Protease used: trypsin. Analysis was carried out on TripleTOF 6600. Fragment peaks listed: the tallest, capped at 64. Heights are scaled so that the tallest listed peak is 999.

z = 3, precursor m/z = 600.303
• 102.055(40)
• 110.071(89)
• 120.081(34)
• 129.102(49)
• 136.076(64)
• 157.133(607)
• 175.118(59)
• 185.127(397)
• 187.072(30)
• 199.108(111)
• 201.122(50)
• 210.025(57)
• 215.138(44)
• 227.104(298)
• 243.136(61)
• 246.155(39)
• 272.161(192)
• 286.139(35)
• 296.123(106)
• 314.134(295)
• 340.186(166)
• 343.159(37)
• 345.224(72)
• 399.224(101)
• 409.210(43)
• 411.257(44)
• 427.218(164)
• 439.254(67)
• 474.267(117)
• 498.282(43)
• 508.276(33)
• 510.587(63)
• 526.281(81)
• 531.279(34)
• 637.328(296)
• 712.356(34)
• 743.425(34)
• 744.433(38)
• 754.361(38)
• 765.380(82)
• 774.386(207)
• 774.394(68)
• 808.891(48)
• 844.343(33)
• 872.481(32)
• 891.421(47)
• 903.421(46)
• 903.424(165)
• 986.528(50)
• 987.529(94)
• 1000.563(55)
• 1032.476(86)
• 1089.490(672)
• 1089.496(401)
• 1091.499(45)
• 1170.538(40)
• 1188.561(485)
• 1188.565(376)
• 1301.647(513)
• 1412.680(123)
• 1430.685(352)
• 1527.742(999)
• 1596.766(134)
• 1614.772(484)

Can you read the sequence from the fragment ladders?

Precursor m/z 600.303 at 3+ works out to 1797.887 Da neutral mass.

y fragments, read from the C-terminus, starting with one water and one proton (19.018):
y1 175.118: +156.100 = R
y2 246.155: +71.037 = A
y3 345.224: +99.069 = V
y4 474.267: +129.043 = E
y5 637.328: +163.061 = Y
y6 774.386: +137.058 = H
y7 903.424: +129.038 = E
y8 1032.476: +129.052 = E
y9 1089.496: +57.020 = G
y10 1188.565: +99.069 = V
y11 1301.647: +113.082 = L/I
y12 1430.685: +129.038 = E
y13 1527.742: +97.057 = P
y14 1614.772: +87.030 = S
The gap from the last y ion to the whole peptide (MH+) is 184.12, which corresponds to a gap that fits A + L/I (order open)

b ions in order from the N-terminus, measured from a proton (1.007):
b2 185.127: +184.120 = a gap that fits A + L/I (order open)
b3 272.161: +87.034 = S

Partial sequence: {184.120}SPELVGEEHYEVAR. L is written for L/I.

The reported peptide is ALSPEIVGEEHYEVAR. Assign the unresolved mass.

AL accounts for the 184.120 gap (calc. 184.121).
Its calculated mass is 1797.890 Da, and the precursor gives 1797.887.

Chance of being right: 99%
Assigned peaks: y1 175.118, y2 246.155, y3 345.224, y4 474.267, y5 637.328, y6 774.386, y7 903.424, y8 1032.476, y9 1089.496, y10 1188.565, y11 1301.647, y12 1430.685, y13 1527.742, y14 1614.772, b2 185.127, b3 272.161, y10-H2O 1170.538, y12-H2O 1412.680, y14-H2O 1596.766, a2 157.133, internal GE 187.072, internal PE-CO 199.108, internal LS 201.122, internal PE 227.104, internal VGE 286.139, internal SPE-H2O 296.123, internal SPE 314.134, internal PEI 340.186, internal EIVG 399.224, internal LSPE 427.218, internal PEIV 439.254, imm(E) 102.055, imm(H) 110.071, imm(Y) 136.076